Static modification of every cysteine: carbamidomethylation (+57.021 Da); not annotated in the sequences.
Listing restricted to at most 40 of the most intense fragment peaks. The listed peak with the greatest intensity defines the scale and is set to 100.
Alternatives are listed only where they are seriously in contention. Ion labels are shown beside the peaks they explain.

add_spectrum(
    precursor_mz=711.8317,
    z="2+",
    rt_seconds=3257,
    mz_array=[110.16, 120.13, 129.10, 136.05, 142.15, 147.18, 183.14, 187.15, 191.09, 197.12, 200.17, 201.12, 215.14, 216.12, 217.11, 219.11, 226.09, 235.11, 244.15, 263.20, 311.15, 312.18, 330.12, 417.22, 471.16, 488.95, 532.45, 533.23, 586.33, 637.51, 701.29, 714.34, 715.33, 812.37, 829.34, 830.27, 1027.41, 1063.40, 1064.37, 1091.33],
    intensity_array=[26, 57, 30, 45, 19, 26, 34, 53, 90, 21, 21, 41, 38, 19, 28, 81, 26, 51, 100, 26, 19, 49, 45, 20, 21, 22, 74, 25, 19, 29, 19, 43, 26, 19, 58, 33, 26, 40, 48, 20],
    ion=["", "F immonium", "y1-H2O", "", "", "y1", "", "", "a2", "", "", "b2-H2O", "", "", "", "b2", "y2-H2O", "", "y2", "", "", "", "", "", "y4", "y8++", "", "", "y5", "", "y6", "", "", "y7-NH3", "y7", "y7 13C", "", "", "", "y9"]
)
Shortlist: {"AFLDM[+15.9949]QDDNLPK": "very strong, 99%"}
Modified residues: oxidation on M5 | Formula: C61H95N15O22S | Calculated mass: 1421.6497 Da | Mass error: -0.6 ppm | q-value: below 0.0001 | Order taken from the database: A1-F2, N9-L10

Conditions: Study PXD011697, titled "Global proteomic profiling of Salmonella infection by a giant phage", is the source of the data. Sample from Salmonella phage SPN3US. Experimental condition: material: cells; medium: M9CA medium with glucose. For digestion, trypsin was used. Spectra from Orbitrap Fusion Lumos. Fragment tolerance: 0.5 m/z.